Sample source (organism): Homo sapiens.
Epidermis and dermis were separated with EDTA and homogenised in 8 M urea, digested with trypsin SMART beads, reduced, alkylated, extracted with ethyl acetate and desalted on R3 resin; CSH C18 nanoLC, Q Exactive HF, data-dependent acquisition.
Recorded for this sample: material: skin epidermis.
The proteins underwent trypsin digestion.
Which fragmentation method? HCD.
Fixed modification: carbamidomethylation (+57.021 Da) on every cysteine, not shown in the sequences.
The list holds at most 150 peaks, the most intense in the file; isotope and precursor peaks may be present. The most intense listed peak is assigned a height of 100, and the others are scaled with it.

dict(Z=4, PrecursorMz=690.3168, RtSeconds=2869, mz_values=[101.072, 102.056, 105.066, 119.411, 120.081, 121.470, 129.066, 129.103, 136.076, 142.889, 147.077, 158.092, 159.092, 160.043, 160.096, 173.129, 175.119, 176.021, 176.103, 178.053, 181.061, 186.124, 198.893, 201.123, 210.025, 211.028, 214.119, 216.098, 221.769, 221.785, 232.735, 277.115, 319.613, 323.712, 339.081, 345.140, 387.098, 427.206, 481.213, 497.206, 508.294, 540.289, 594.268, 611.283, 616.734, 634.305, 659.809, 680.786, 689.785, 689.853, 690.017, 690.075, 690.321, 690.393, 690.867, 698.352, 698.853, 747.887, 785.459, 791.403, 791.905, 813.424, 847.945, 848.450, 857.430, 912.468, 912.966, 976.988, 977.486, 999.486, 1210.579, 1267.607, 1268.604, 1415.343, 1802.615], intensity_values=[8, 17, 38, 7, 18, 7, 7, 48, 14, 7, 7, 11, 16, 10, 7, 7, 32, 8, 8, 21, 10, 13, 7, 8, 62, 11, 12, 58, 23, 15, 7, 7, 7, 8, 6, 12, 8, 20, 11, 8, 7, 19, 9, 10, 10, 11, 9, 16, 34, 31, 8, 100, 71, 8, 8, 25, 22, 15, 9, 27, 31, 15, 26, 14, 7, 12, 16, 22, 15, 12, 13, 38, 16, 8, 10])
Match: SQECDWEEISVKGPNGESSVIHDR
Estimated probability: 0.99
Close rivals: n/a
PTMs: only the fixed ones | Chemical formula: C114H176N34O44S | Precursor error: +2.9 ppm | Matched intensity: 40% | Protein match: Periplakin (PPL, O60437) | Residues: 1690-1713 | Precursor neutral mass: 2757.238 Da | Order not fixed by the main ion series: S1-Q2, C4-W6, P14-N15, G16-E17, S18-V20, H22-D23
Peak assignments:
175.119 → y1
427.206 → y3
540.289 → y4
813.424 → y7
999.486 → y9
1210.579 → y11
1267.607 → y12
634.305 → y12 2+
698.352 → y13 2+
747.887 → y14 2+
791.403 → y15 2+
847.945 → y16 2+
912.468 → y17 2+
976.988 → y18 2+
216.098 → b2
345.140 → b3
158.092 → y1-NH3
101.072 → Imm-Q
102.056 → Imm-E
159.092 → Imm-W
698.853 → y13 2+ isotope
791.905 → y15 2+ isotope
848.450 → y16 2+ isotope
912.966 → y17 2+ isotope
977.486 → y18 2+ isotope
1268.604 → y12 isotope